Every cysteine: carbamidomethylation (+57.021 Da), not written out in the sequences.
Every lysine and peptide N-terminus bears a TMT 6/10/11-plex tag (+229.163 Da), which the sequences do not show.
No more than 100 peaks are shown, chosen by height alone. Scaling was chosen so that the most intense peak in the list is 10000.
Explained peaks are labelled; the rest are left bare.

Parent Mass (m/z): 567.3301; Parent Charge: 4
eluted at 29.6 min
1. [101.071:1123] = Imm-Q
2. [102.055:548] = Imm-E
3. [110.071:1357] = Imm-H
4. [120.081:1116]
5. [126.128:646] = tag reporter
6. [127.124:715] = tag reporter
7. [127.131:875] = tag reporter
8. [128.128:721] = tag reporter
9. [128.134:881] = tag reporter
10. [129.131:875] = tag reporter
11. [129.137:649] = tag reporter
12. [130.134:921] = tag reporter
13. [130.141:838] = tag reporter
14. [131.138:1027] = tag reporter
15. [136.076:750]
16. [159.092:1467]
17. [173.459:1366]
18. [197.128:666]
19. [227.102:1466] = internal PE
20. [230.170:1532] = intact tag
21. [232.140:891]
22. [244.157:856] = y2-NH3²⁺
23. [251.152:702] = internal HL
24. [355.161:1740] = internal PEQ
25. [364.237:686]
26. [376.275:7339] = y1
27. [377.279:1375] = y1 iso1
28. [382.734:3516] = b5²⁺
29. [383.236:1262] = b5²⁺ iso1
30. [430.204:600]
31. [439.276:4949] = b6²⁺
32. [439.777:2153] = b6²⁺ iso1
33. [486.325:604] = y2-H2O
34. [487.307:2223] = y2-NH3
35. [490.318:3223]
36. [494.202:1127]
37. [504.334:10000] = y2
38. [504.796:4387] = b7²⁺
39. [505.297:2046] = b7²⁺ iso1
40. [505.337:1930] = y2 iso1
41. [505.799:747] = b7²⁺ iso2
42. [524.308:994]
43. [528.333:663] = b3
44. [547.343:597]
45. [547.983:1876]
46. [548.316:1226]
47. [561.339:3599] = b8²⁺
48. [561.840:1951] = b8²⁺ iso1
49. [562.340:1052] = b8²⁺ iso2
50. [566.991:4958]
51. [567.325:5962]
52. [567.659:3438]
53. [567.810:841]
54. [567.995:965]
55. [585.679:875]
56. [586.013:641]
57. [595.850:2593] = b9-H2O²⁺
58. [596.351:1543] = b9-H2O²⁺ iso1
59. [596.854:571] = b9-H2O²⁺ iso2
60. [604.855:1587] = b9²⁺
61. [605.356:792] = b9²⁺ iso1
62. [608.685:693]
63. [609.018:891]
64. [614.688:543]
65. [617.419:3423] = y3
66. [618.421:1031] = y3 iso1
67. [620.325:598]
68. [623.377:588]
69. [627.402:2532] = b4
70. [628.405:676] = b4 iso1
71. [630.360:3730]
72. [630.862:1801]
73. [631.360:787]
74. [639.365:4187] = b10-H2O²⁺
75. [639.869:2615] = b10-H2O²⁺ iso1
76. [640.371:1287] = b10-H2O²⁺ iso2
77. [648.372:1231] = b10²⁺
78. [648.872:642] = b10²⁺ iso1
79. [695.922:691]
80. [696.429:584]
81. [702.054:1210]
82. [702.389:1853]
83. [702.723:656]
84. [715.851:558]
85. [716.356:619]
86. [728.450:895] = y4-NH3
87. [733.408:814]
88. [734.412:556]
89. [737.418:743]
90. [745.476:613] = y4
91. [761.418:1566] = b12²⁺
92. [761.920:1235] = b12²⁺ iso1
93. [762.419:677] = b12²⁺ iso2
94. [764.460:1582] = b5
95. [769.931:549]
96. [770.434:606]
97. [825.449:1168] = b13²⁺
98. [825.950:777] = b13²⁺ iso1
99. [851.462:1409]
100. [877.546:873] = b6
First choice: ANIVHLMLSSPEQIQK
Chance of being right: 0.99
Modified residues: only the fixed ones; Monoisotopic mass: 2265.2921 Da; Precursor mass error: -0.3 ppm; Matched intensity: 65%; Backbone bonds with an ion: 12 of 15; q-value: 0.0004; Taxon: Homo sapiens

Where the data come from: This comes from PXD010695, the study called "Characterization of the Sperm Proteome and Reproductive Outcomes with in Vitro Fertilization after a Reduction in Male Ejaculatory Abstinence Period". Sample origin: Homo sapiens. The peptides result from digestion with trypsin. The instrument was Orbitrap Fusion, and the fragmentation method was HCD.